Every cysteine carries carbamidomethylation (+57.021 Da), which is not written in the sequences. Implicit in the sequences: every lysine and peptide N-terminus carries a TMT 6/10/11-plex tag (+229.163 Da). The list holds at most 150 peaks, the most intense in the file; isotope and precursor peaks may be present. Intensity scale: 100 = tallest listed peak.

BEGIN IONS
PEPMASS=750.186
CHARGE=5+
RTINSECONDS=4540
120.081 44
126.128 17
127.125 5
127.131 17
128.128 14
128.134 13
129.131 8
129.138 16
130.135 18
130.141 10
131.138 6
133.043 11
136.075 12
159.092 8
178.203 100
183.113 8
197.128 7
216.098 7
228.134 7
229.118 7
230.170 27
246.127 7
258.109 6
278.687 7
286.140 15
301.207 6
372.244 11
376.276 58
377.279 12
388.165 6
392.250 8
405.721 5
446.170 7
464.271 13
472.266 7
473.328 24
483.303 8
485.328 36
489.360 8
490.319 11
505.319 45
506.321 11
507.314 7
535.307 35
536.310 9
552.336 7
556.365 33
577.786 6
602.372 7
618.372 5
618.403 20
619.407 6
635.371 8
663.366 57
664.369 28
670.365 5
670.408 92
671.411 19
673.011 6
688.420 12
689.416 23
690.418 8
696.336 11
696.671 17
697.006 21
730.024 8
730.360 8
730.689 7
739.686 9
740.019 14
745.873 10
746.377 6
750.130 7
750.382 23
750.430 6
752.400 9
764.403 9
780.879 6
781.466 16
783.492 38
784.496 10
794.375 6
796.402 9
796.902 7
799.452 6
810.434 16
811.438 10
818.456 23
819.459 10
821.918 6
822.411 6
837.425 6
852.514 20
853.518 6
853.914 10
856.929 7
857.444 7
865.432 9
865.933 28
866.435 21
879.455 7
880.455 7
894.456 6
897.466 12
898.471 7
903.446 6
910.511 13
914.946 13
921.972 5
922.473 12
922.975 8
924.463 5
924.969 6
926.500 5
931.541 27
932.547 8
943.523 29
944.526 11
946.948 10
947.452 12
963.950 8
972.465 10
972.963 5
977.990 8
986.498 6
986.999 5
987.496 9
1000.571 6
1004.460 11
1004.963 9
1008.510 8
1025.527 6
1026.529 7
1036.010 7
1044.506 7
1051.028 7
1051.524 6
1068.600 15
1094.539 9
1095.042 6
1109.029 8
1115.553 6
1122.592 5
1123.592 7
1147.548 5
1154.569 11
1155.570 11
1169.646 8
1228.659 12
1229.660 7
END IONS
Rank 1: AAIANLCIGDLITAIDGEDTSSM(ox)THLEAQNK (99%)
Mods: oxidation on M23 | Molecular formula: C152[13C]8H266N40[15N]2O56S2 | Share of listed intensity explained: 42% | Bond coverage: 21 of 30 | From protein: PDZ and LIM domain protein 1 (Pdlim1, O70400) | Residues: 39-69 | Species: Mus musculus | Order taken from the database: I8-D10, L11-I15, G17-E18, S21-M23
Fragment assignments: 376.28 y1+, 490.32 y2+, 618.37 y3+, 689.42 y4+, 818.46 y5+, 931.54 y6+, 1068.60 y7+, 1169.65 y8+, 745.87 y11++, 796.40 y12++, 853.91 y13++, 946.95 y15++, 1004.46 y16++, 301.21 b1+, 372.24 b2+, 485.33 b3+, 556.37 b4+, 670.41 b5+, 783.49 b6+, 943.52 b7+, 1228.66 b10+, 764.40 y12-CH4SO++, 821.92 y13-CH4SO++, 914.95 y15-CH4SO++, 972.47 y16-CH4SO++, 926.50 b7-NH3+, 286.14 int. IGD, 388.17 int. NLC, 446.17 int. CIGD, 133.04 imm(C(cam)), 230.17 tag ion, 126.13 reporter ion, 127.13 reporter ion, 127.13 reporter ion, 128.13 reporter ion, 128.13 reporter ion, 129.13 reporter ion, 129.14 reporter ion, 130.14 reporter ion, 130.14 reporter ion, 131.14 reporter ion, 377.28 y1+ 13C, 671.41 b5+ 13C, 690.42 y4+ 13C, 746.38 y11++ 13C, 784.50 b6+ 13C, 796.90 y12++ 13C, 819.46 y5+ 13C, 932.55 y6+ 13C, 944.53 b7+ 13C, 947.45 y15++ 13C, 972.96 y16-CH4SO++ 13C, 1004.96 y16++ 13C, 1229.66 b10+ 13C

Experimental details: The analysed material came from Mus musculus. Sample conditions: run type: fraction series; material: liver; genotype: Hlcs floxed; time: 24 h fasted; tmt mix: eGFP-injected control and iCre-injected Hlcs liver knockout; fraction: 7. Proteins were digested with trypsin. Instrument: Orbitrap Fusion Lumos; fragmentation: HCD.